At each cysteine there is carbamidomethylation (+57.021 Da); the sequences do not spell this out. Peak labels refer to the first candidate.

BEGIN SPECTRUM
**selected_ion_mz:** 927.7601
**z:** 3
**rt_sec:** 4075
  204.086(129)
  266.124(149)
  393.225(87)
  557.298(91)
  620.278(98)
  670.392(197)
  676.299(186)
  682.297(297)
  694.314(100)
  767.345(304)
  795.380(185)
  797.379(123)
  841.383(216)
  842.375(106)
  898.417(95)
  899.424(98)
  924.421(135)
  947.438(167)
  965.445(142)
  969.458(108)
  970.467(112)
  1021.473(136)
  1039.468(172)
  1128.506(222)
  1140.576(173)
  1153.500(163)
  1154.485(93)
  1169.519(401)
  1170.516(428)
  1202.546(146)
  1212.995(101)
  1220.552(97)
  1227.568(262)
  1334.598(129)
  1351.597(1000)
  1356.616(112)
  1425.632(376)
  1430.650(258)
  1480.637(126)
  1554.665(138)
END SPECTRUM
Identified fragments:
1170.516  y10
1430.650  y12 +M[+15.9949]I
557.298  b5
670.392  b6 +I
1140.576  b11
1153.500  y10-NH3
797.379  b15-H2O 2+
Proposed sequence: GRTLEIPGNSDPNM[+15.9949]IPDGDFN[+0.9840]SYVR [30%] or GRTLEIPGNSDPN[+0.9840]M[+15.9949]IPDGDFNSYVR [5%]
Too few site-determining ions to place the modification firmly.

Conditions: Taxonomy: Homo sapiens. Experimental condition: material: depleted plasma; treatment: adalimumab; clinical group: axial spondyloarthritis, non-responder. Protease used: trypsin. The instrument was Q Exactive HF.